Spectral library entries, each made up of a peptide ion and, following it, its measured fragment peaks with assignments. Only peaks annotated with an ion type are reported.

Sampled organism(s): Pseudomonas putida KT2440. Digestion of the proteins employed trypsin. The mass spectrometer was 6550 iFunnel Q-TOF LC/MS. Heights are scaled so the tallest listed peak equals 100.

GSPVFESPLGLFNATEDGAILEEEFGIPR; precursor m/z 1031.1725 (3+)
[
Mz 70.065 Int 4 = immonium P
Mz 86.097 Int 21 = immonium L/I
Mz 175.120 Int 3 = y1+
Mz 186.088 Int 4 = int(NA)
Mz 224.105 Int 3 = b3-H2O+
Mz 227.174 Int 3 = int(IL)
Mz 272.176 Int 100 = y2+
Mz 313.185 Int 4 = a4+
Mz 341.182 Int 7 = b4+
Mz 385.255 Int 19 = y3+
Mz 442.278 Int 15 = y4+
Mz 488.248 Int 5 = b5+
Mz 560.268 Int 4 = int(PVFES)
Mz 589.344 Int 8 = y5+
Mz 617.292 Int 12 = b6+
Mz 704.327 Int 11 = b7+
Mz 718.384 Int 7 = y6+
Mz 847.430 Int 10 = y7+
Mz 896.457 Int 3 = b9-H2O+
Mz 914.469 Int 4 = b9+
Mz 976.472 Int 12 = y8+
Mz 1084.569 Int 5 = b11+
Mz 1085.568 Int 5 = b11+ 13C
Mz 1089.553 Int 19 = y9+
Mz 1202.626 Int 4 = y10+
Mz 1231.647 Int 5 = b12+
Mz 1416.707 Int 3 = b14+
]
Estimated probability: 0.99

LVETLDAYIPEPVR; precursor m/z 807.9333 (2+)
[
Mz 72.080 Int 7 = immonium V
Mz 74.059 Int 6 = immonium T
Mz 86.096 Int 19 = immonium L/I
Mz 136.074 Int 9 = immonium Y
Mz 185.165 Int 36 = a2+
Mz 330.164 Int 12 = int(VET)
Mz 342.202 Int 21 = b3+
Mz 354.210 Int 10 = y3-NH3+
Mz 371.238 Int 19 = y3+
Mz 401.202 Int 8 = int(TLDA)
Mz 425.242 Int 15 = b4-H2O+
Mz 443.247 Int 15 = b4+
Mz 463.216 Int 7 = int(LDAY)
Mz 528.341 Int 7 = a5+
Mz 538.326 Int 14 = b5-H2O+
Mz 556.332 Int 9 = b5+
Mz 597.333 Int 100 = y5+
Mz 671.358 Int 10 = b6+
Mz 710.422 Int 22 = y6+
Mz 742.389 Int 8 = b7+
Mz 798.931 Int 16 = parent-H2O++
Mz 873.481 Int 32 = y7+
Mz 887.450 Int 12 = b8-H2O+
Mz 905.460 Int 13 = b8+
Mz 944.519 Int 22 = y8+
Mz 1018.540 Int 19 = b9+
Mz 1019.546 Int 22 = b9+ 13C
Mz 1059.545 Int 39 = y9+
Mz 1172.642 Int 8 = y10+
Mz 1173.636 Int 11 = y10+ 13C
Mz 1273.668 Int 11 = y11+
Mz 1402.717 Int 8 = y12+
]
Estimated probability: 0.99

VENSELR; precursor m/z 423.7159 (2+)
[
Mz 72.081 Int 90 = immonium V
Mz 102.054 Int 11 = immonium E
Mz 175.118 Int 7 = y1+
Mz 201.123 Int 67 = a2+
Mz 229.119 Int 90 = b2+
Mz 288.206 Int 8 = y2+
Mz 343.166 Int 14 = b3+
Mz 414.709 Int 18 = parent-H2O++
Mz 504.273 Int 7 = y4+
Mz 601.294 Int 7 = y5-NH3+
Mz 618.320 Int 100 = y5+
Mz 747.364 Int 40 = y6+
]
Estimated probability: 0.99